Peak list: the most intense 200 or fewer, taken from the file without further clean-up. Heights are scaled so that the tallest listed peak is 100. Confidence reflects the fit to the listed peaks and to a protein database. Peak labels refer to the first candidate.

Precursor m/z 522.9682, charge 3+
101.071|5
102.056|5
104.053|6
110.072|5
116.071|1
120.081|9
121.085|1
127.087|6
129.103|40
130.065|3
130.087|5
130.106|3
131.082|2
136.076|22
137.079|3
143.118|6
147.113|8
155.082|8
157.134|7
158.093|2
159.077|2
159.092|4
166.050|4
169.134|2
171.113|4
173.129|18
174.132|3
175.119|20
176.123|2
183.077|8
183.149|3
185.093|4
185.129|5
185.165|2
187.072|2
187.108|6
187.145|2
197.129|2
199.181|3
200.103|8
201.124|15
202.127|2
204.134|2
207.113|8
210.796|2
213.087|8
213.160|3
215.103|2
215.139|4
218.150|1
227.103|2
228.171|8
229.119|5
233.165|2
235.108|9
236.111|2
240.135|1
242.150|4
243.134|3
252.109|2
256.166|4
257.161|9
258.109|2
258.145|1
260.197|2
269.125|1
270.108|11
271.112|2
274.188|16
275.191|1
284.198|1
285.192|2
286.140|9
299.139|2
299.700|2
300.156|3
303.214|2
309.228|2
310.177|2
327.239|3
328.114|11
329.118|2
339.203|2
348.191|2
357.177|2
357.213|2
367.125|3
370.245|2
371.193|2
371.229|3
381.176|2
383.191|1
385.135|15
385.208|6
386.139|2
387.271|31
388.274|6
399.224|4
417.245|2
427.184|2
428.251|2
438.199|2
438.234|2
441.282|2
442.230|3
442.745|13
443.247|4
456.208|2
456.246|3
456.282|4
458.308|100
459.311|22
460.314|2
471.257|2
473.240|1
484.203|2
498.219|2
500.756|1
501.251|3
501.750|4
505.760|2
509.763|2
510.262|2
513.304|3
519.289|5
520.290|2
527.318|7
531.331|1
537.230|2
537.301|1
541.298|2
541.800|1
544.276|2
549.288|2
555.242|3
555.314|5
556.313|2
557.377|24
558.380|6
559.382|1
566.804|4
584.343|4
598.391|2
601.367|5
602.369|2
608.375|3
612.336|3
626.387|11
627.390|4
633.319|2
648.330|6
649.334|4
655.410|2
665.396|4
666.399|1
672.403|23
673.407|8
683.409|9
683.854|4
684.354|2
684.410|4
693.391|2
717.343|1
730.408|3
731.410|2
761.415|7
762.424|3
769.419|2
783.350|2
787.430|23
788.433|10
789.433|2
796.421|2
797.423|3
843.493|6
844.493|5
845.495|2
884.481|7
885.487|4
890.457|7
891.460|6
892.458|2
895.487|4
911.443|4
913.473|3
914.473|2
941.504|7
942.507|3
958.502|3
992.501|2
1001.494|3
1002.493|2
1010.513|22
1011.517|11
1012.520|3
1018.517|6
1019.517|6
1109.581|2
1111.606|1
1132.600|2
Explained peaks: Imm-E = 102.06, internal-GP-CO = 127.09, internal-GL-CO = 143.12, internal-GP = 155.08, internal-AI-CO = 157.13, y1-NH3+ = 158.09, internal-EG-CO = 159.08, internal-GL = 171.11, y1+ = 175.12, y1+ isotope = 176.12, internal-PD-CO = 185.09, internal-AI = 185.13, internal-IV-CO = 185.17, internal-EG = 187.07, internal-DV-CO = 187.11, internal-VE-CO = 201.12, internal-VE-CO isotope = 202.13, internal-PD = 213.09, internal-IV = 213.16, internal-DV = 215.10, b2+ = 228.17, internal-VE = 229.12, y2-NH3+ = 257.16, internal-GPD = 270.11, internal-GPD isotope = 271.11, y2+ = 274.19, y2+ isotope = 275.19, internal-VAI = 284.20, internal-VEG = 286.14, internal-EGL = 300.16, b3-H2O+ = 309.23, b3+ = 327.24, internal-PDD = 328.11, internal-PDD isotope = 329.12, internal-KVE-H2O = 339.20, internal-EGLG = 357.18, internal-KVE = 357.21, y3-NH3+ = 370.25, internal-LGPD = 383.19, internal-GPDD = 385.14, internal-GPDD isotope = 386.14, y3+ = 387.27, y3+ isotope = 388.27, internal-VEGL = 399.22, internal-PDDV = 427.18, y4-NH3+ = 441.28, y8++ = 442.75, y8++ isotope = 443.25, b4+ = 456.28, y4+ = 458.31, y4+ isotope = 459.31, y4+ 2nd isotope = 460.31, y9++ = 471.26, internal-PDDVA = 498.22, b10++ = 505.76, b5+ = 513.30, y10-NH3++ = 519.29, y5+ = 557.38, y5+ isotope = 558.38, y5+ 2nd isotope = 559.38, a6+ = 598.39, b6-H2O+ = 608.38, b6+ = 626.39, b6+ isotope = 627.39, a7+ = 655.41, b7-H2O+ = 665.40, b7-H2O+ isotope = 666.40, y6+ = 672.40, y6+ isotope = 673.41, b7+ = 683.41, b7+ isotope = 684.41, y7-H2O+ = 769.42, y7+ = 787.43, y7+ isotope = 788.43, y7+ 2nd isotope = 789.43, y8+ = 884.48, y8+ isotope = 885.49, b9+ = 895.49, y9+ = 941.50, y9+ isotope = 942.51, b10-H2O+ = 992.50, b10+ = 1010.51, b10+ isotope = 1011.52, b10+ 2nd isotope = 1012.52, b11+ = 1109.58, y11+ = 1111.61
Candidate: VKVEGLGPDDVAIVR
Confidence: very high
Modifications: none | Calculated mass: 1565.8777 Da | Mass error: +3.2 ppm | Share of listed intensity explained: 59% | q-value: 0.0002 | Protein: Filamin-A-like (LOC116305872, A0A6P8IWE9) | Precursor neutral mass: 1565.883 Da | Stretches of unproven order: V1-K2

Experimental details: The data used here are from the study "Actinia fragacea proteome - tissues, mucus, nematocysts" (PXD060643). Species sampled: Actinia fragacea. Sample details: extract: SDT buffer protein extract, trypsin digest. The peptides result from digestion with trypsin. Fragmentation: HCD; instrument: Q Exactive HF.